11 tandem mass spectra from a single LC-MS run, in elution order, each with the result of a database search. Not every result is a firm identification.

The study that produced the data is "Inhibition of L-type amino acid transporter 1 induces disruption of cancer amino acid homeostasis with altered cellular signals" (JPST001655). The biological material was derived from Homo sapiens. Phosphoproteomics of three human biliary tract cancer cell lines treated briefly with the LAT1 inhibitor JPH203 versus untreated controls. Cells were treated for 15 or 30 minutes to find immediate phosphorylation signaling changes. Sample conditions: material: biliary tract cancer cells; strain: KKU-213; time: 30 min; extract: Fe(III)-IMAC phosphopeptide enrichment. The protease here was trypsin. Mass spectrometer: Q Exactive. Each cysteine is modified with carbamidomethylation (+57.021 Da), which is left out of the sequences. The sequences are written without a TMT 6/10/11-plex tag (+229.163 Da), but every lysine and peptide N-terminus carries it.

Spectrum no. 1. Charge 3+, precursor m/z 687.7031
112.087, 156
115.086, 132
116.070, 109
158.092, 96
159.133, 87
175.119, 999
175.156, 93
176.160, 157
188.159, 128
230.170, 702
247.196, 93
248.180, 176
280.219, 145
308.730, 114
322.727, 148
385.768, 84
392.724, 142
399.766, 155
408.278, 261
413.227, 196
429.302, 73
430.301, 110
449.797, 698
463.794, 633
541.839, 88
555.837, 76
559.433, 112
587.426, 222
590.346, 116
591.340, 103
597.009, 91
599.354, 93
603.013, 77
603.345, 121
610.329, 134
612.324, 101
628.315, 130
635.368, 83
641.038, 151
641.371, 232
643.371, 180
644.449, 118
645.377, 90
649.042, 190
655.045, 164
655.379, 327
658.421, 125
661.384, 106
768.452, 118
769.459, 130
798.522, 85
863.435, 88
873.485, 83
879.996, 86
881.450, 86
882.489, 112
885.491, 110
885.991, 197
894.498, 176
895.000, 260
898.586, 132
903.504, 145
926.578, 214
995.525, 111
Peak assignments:
- y1, 175.12
- y6 2+, 392.72
- b1, 587.43
- b2, 644.45
- b2 2+, 322.73
- b4, 798.52
- b4 2+, 399.77
- b5, 926.58
- b5 2+, 463.79
- b7 2+, 555.84
- y1-NH3, 158.09
- b8-H3PO4 2+, 590.35
- a1, 559.43
- a5, 898.59
- p-H3PO4 3+, 655.05
- internal PQRLD, 610.33
- immonium R-NH3, 112.09
- intact tag, 230.17
- p-H3PO4 3+ isotope, 655.38
Shortlist:
* KGPGQPSS[+79.9663]PQRLDR	95%

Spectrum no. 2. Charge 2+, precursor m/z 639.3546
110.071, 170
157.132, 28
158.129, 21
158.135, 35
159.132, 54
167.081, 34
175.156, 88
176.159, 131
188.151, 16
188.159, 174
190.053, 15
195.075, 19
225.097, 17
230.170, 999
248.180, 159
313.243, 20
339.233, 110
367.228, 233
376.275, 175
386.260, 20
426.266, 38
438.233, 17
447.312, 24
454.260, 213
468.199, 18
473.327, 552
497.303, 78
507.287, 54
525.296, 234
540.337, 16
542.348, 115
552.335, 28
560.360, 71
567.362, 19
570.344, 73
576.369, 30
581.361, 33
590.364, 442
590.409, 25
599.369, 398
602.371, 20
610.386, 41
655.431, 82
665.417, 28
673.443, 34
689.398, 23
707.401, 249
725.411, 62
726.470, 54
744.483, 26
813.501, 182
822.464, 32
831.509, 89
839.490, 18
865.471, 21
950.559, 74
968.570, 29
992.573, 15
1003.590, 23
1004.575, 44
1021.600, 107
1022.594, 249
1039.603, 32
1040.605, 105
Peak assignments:
- y1, 376.28
- y2, 473.33
- b1, 367.23
- b2, 454.26
- b3, 525.30
- y3-H3PO4, 542.35
- y4-H3PO4, 655.43
- y5-H3PO4, 726.47
- y6-H3PO4, 813.50
- b3-H2O, 507.29
- b5-H3PO4, 707.40
- a1, 339.23
- a2, 426.27
- a3, 497.30
- p-H3PO4 2+, 590.36
- immonium H, 110.07
- intact tag, 230.17
Shortlist:
* HSAIS[+79.9663]PK	98%

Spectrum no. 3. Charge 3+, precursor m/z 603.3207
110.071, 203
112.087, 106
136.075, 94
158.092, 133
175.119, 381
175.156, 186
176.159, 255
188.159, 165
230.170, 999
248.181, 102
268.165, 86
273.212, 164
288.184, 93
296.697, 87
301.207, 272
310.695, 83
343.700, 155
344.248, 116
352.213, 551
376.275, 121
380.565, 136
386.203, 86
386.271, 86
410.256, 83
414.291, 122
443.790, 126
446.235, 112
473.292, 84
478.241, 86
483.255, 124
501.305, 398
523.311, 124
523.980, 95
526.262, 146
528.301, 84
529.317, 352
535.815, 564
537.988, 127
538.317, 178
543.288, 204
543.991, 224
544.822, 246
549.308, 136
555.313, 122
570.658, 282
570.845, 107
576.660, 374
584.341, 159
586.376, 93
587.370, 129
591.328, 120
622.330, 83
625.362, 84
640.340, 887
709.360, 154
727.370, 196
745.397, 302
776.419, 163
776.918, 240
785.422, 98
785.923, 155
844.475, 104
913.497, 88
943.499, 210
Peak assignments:
- y1, 175.12
- y4, 446.24
- y5, 543.29
- y6, 640.34
- b1, 301.21
- b2, 414.29
- b3, 529.32
- b4 2+, 443.79
- b5 2+, 501.31
- y1-NH3, 158.09
- y5-NH3, 526.26
- y6-H2O, 622.33
- y7-H3PO4, 709.36
- y9-H3PO4 2+, 591.33
- b6-H3PO4 2+, 535.82
- b7-H3PO4 2+, 584.34
- a1, 273.21
- p-H3PO4 3+, 570.66
- internal LDK, 586.38
- immonium R-NH3, 112.09
- intact tag, 230.17
Shortlist:
* ALDKDS[+79.9663]PPPSSR	90%

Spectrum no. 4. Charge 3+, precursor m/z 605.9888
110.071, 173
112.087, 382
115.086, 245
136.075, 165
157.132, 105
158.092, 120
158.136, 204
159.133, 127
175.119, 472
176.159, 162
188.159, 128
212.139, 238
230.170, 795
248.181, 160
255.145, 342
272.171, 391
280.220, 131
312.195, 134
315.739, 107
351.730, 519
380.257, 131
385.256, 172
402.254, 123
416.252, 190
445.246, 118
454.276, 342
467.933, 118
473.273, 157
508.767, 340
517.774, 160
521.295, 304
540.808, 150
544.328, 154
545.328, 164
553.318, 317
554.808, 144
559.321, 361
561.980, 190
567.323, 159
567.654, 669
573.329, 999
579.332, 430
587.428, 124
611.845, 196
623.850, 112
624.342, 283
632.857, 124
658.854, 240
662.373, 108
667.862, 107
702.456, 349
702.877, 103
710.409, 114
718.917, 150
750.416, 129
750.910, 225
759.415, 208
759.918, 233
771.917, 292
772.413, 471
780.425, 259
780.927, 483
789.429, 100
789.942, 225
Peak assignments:
- y1, 175.12
- y2, 272.17
- y3, 385.26
- b1, 587.43
- b2, 702.46
- b2 2+, 351.73
- b3 2+, 416.25
- b4 2+, 473.27
- b5 2+, 554.81
- b6 2+, 632.86
- y1-NH3, 158.09
- y2-NH3, 255.15
- y4-H3PO4, 454.28
- y8-H3PO4 2+, 508.77
- b6-H2O 2+, 623.85
- b6-NH3 2+, 624.34
- p-H3PO4 3+, 573.33
- immonium R-NH3, 112.09
- immonium Y, 136.08
- intact tag, 230.17
Shortlist:
* KDENYRS[+79.9663]LPR	99%

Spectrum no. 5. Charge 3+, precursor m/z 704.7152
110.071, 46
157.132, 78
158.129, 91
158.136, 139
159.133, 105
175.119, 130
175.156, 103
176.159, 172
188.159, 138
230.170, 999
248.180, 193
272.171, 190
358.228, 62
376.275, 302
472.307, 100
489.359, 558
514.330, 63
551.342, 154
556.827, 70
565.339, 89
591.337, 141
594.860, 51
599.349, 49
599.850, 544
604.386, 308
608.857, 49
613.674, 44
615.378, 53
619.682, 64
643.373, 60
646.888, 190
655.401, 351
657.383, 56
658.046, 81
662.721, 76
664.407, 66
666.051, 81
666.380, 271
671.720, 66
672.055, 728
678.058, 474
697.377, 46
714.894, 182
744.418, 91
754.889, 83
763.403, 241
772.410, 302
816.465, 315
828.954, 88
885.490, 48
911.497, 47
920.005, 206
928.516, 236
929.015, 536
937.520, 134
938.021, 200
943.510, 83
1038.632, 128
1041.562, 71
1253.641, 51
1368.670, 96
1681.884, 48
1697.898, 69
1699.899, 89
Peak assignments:
- y1, 376.28
- y2, 489.36
- y3, 604.39
- y5, 816.47
- b1, 358.23
- b2, 514.33
- b3, 643.37
- b4, 772.41
- b5 2+, 565.34
- y6-H3PO4, 885.49
- b5-NH3 2+, 556.83
- b6-H3PO4 2+, 599.85
- b9-H3PO4 2+, 763.40
- a3, 615.38
- a4, 744.42
- p-H3PO4 3+, 672.06
- intact tag, 230.17
Shortlist:
* QREEKS[+79.9663]PDDLK	99%

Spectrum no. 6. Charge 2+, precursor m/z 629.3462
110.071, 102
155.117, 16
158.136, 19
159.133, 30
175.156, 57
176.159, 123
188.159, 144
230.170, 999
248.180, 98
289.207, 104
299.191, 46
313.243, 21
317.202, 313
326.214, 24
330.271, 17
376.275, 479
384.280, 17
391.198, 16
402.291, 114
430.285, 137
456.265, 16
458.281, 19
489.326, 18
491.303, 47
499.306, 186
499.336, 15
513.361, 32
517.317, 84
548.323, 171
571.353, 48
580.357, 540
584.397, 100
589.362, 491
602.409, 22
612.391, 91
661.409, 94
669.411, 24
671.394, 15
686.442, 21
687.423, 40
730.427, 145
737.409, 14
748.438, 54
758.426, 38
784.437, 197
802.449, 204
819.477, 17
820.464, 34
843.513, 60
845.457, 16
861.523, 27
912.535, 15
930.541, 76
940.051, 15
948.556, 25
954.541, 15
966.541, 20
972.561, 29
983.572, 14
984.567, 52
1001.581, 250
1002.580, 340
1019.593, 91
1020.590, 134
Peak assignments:
- y1, 376.28
- y2, 491.30
- y3, 548.32
- y4, 661.41
- b1, 317.20
- b2, 430.29
- y5-H3PO4, 730.43
- y6-H3PO4, 843.51
- b3-H3PO4, 499.31
- b4-H3PO4, 612.39
- b5-H3PO4, 669.41
- b6-H3PO4, 784.44
- a1, 289.21
- a2, 402.29
- p-H3PO4 2+, 580.36
- intact tag, 230.17
Shortlist:
* SLS[+79.9663]LGDK	99%

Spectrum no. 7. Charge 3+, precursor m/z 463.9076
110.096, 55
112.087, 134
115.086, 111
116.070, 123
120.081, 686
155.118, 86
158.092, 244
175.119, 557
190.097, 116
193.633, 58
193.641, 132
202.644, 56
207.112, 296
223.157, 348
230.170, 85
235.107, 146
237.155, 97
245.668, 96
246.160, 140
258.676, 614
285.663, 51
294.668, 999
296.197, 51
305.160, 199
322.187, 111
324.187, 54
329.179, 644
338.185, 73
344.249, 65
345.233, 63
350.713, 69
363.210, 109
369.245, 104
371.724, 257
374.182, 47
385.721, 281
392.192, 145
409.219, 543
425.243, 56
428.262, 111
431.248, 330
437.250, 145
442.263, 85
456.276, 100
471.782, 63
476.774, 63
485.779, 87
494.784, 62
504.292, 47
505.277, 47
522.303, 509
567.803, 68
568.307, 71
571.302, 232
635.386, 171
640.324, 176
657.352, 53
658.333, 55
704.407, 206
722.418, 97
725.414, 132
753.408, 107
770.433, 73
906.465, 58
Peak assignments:
- y1, 175.12
- y2, 322.19
- y3, 409.22
- y4, 522.30
- y5, 635.39
- b1 2+, 193.64
- b2 2+, 237.16
- b3 2+, 294.67
- y1-NH3, 158.09
- y2-NH3, 305.16
- y3-NH3, 392.19
- y4-H2O, 504.29
- y4-NH3, 505.28
- y6-H3PO4, 704.41
- y8-H3PO4, 906.47
- b2-NH3, 456.28
- b3-NH3, 571.30
- b3-H2O 2+, 285.66
- b4-H3PO4, 657.35
- b4-H3PO4 2+, 329.18
- b5-H3PO4, 770.43
- b5-H3PO4 2+, 385.72
- b6-H3PO4 2+, 442.26
- b7-H3PO4 2+, 485.78
- p-H3PO4 3+, 431.25
- internal SF-CO, 207.11
- internal SF, 235.11
- immonium R-NH3, 112.09
- immonium F, 120.08
- intact tag, 230.17
Shortlist:
* RSDS[+79.9663]LLSFR	99%

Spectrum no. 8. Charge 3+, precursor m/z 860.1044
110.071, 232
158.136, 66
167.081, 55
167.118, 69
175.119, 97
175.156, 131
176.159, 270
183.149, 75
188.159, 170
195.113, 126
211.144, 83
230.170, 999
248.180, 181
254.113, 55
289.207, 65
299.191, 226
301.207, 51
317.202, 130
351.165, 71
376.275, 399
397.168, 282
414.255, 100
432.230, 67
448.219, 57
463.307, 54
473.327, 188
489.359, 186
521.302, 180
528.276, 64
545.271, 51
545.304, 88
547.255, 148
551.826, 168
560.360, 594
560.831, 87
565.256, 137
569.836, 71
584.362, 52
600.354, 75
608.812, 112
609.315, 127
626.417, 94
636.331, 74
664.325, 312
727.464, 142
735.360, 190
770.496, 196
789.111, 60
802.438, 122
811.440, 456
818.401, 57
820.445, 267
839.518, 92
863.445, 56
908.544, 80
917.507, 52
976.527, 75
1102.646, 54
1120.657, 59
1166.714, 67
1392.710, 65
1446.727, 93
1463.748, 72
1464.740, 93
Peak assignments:
- y1, 376.28
- y2, 463.31
- y3, 560.36
- y5, 770.50
- b1, 397.17
- b3, 565.26
- b4, 664.33
- b5, 735.36
- y6-H3PO4, 839.52
- y9-H3PO4, 1120.66
- y9-H3PO4 2+, 560.83
- b6-H2O, 818.40
- a4, 636.33
- intact tag, 230.17
Shortlist:
* S[+79.9663]PAVATSTAAPPPPSS[+79.9663]PLPSK	40%
* S[+79.9663]PAVAT[+79.9663]STAAPPPPSSPLPSK	30%
* S[+79.9663]PAVATS[+79.9663]TAAPPPPSSPLPSK	15%
* S[+79.9663]PAVATST[+79.9663]AAPPPPSSPLPSK	10%
These differ only in where the modification sits.

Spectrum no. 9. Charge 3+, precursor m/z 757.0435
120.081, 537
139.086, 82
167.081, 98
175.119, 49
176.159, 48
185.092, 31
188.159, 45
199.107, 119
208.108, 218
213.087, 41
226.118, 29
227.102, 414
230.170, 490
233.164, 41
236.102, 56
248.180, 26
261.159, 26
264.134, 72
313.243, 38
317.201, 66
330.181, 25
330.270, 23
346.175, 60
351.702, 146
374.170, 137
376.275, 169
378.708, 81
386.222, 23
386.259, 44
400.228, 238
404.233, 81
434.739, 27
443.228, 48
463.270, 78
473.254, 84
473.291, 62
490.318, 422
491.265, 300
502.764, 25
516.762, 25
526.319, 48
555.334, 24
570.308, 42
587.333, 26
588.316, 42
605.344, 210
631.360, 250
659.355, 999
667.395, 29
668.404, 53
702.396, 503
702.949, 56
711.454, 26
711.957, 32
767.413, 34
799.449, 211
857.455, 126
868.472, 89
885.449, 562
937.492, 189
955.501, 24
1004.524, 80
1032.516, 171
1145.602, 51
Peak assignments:
- y1, 376.28
- y2, 490.32
- y3, 605.34
- y4, 702.40
- y4 2+, 351.70
- y5, 799.45
- y5 2+, 400.23
- b1, 317.20
- b2, 404.23
- b3, 491.27
- b4, 588.32
- b5, 659.36
- b7, 885.45
- b8, 1032.52
- b9, 1145.60
- y2-NH3, 473.29
- y3-H2O, 587.33
- y6-H3PO4, 868.47
- y6-H3PO4 2+, 434.74
- y7-H3PO4, 955.50
- b2-H2O, 386.22
- b3-H2O, 473.25
- b4-H2O, 570.31
- a3, 463.27
- a5, 631.36
- a7, 857.46
- a8, 1004.52
- internal SP-H2O, 167.08
- internal SP, 185.09
- internal PE-CO, 199.11
- internal PD, 213.09
- internal PE, 227.10
- internal FL-CO, 233.16
- internal FL, 261.16
- internal PEF, 374.17
- immonium F, 120.08
- intact tag, 230.17
Shortlist:
* SSSPAPEFLASS[+79.9663]PPDNK	95%

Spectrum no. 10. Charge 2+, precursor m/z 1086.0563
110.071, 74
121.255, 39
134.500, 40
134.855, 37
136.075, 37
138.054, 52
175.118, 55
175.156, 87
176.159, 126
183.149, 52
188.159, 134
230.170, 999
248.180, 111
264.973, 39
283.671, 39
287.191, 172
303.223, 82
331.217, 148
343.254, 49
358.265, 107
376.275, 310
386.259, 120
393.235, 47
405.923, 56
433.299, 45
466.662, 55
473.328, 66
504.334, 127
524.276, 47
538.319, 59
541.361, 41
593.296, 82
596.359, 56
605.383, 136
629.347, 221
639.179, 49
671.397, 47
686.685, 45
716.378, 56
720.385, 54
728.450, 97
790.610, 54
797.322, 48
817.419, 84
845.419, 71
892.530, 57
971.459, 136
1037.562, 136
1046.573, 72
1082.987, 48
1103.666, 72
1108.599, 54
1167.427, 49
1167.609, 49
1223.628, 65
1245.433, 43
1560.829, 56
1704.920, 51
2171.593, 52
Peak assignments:
- y1, 376.28
- y2, 504.33
- y3, 605.38
- y6, 892.53
- b1, 287.19
- b2, 386.26
- b4, 629.35
- b5, 716.38
- b6, 845.42
- b8-H3PO4, 971.46
- a2, 358.27
- a6, 817.42
- intact tag, 230.17
Shortlist:
* GVQDSEGS[+79.9663]PISSLTQK	98%

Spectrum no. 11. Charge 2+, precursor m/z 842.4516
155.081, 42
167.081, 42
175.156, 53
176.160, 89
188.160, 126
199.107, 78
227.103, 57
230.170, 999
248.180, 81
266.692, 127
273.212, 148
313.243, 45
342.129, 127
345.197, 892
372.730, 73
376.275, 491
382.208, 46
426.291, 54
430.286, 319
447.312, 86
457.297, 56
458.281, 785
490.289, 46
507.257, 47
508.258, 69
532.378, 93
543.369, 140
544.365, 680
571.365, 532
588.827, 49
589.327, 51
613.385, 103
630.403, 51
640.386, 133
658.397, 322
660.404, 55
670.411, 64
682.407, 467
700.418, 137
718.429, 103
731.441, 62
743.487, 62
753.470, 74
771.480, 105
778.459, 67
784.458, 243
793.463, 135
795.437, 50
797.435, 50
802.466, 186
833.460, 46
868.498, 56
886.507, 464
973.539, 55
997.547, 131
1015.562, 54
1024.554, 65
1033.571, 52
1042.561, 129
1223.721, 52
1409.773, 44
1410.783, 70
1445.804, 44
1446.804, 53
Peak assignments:
- y1, 376.28
- y2, 447.31
- y3, 544.37
- b1, 345.20
- b2, 458.28
- b3, 571.37
- b4, 658.40
- b5, 771.48
- b6, 886.51
- b7, 973.54
- y4-H3PO4, 613.39
- y5-H3PO4, 700.42
- y8-H3PO4, 1015.56
- b4-H2O, 640.39
- b5-H2O, 753.47
- b6-H2O, 868.50
- b8-H3PO4, 1042.56
- a2, 430.29
- a3, 543.37
- a4, 630.40
- a5, 743.49
- p-H3PO4 2+, 793.46
- intact tag, 230.17
Shortlist:
* DLISLDSS[+79.9663]PAK	99%